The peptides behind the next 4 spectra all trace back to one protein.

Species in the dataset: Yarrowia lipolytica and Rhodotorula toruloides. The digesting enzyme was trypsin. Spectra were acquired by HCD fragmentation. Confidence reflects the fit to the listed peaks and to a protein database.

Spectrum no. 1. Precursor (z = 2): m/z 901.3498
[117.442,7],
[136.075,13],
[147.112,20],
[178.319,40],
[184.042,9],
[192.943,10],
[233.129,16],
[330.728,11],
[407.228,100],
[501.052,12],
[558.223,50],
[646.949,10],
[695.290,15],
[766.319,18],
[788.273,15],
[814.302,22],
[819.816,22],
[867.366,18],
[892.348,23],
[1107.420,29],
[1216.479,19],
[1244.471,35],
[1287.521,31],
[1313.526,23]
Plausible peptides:
1) YC[Nethylmaleimide]SGDHFTAHC[Trioxidation]PYK (confidence 90%)
Explained peaks:
- 136.075: imm. Y
- 147.112: y1
- 407.228: y3
- 558.223: y4
- 695.290: y5
- 766.319: y6
- 788.273: b6
- 819.816: y13(2+)
- 867.366: y7
- 892.348: prec-18(2+)
- 1107.420: b9
- 1216.479: a10
- 1244.471: b10

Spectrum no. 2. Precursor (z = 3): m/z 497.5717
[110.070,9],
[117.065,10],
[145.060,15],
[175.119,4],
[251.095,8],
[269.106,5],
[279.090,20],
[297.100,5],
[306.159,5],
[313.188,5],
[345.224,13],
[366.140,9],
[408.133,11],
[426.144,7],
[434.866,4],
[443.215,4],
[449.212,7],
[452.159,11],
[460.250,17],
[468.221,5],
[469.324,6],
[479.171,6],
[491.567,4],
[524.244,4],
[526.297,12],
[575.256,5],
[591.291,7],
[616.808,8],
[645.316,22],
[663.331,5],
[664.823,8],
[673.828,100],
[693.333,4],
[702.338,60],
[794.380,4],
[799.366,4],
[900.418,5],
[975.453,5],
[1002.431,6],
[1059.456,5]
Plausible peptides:
1) SGGGTRPGETMN[Deamidated]GLR (confidence 99%)
Explained peaks:
- 117.065: a2
- 145.060: b2
- 175.119: y1
- 345.224: y3
- 460.250: y4
- 491.567: prec-18(3+)
- 591.291: y5
- 616.808: y11(2+)
- 645.316: y12(2+)
- 664.823: y13-18(2+)
- 673.828: y13(2+)
- 693.333: y14-18(2+)
- 702.338: y14(2+)
- 799.366: b9
- 900.418: b10
- 975.453: y9

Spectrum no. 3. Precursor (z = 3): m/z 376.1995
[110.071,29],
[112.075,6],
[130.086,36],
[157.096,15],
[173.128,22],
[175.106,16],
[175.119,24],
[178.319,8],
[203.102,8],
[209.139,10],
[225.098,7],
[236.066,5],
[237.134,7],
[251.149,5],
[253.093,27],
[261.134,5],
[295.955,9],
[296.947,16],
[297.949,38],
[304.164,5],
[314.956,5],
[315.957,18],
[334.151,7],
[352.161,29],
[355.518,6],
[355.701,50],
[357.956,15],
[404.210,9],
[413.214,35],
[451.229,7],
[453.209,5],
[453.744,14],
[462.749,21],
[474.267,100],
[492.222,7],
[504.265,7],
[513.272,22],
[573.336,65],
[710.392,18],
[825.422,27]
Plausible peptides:
1) TTVN[Deamidated]HVVAER (confidence 99%)
Explained peaks:
- 110.071: imm. H
- 175.106: a2
- 175.119: y1
- 203.102: b2
- 209.139: internal HV-28
- 225.098: internal N[Deamidated]H-28
- 237.134: internal HV
- 253.093: internal N[Deamidated]H
- 304.164: y2
- 352.161: internal VN[Deamidated]H
- 355.701: y6(2+)
- 404.210: y7-18(2+)
- 413.214: y7(2+)
- 451.229: internal VN[Deamidated]HV
- 453.209: internal TVN[Deamidated]H
- 453.744: y8-18(2+)
- 462.749: y8(2+)
- 474.267: y4
- 504.265: y9-18(2+)
- 513.272: y9(2+)
- 573.336: y5
- 710.392: y6
- 825.422: y7

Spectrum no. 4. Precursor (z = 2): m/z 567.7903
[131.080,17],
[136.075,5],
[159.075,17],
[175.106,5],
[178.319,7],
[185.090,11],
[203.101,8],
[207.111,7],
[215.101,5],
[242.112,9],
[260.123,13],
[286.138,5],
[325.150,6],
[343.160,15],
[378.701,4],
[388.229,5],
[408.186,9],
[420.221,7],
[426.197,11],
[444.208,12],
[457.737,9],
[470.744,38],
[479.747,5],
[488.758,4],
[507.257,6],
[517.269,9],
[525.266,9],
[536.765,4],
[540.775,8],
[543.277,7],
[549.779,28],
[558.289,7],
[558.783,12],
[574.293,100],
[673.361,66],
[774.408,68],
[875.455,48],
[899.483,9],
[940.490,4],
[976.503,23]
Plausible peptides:
1) SATTTVGENVR (confidence 99%)
Explained peaks:
- 131.080: a2
- 159.075: b2
- 175.106: internal TT-28
- 185.090: internal TT-18
- 203.101: internal TT
- 242.112: b3-18
- 260.123: b3
- 286.138: internal VGE
- 343.160: b4-18
- 378.701: y7-18(2+)
- 388.229: y3
- 444.208: b5-18
- 479.747: y9-18(2+)
- 488.758: y9(2+)
- 517.269: y4
- 543.277: b6-18
- 558.783: prec-18(2+)
- 574.293: y5
- 673.361: y6
- 774.408: y7
- 875.455: y8
- 976.503: y9

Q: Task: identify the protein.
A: Eukaryotic translation initiation factor 3 subunit G (TIF35, A0A061ADG0, Rhodotorula toruloides).

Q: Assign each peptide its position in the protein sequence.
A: TTVNHVVAER (56-65), SATTTVGENVR (83-93), YCSGDHFTAHCPYK (128-141), SGGGTRPGETMNGLR (182-196).

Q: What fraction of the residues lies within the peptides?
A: 17% of the protein: 50 of 296 residues.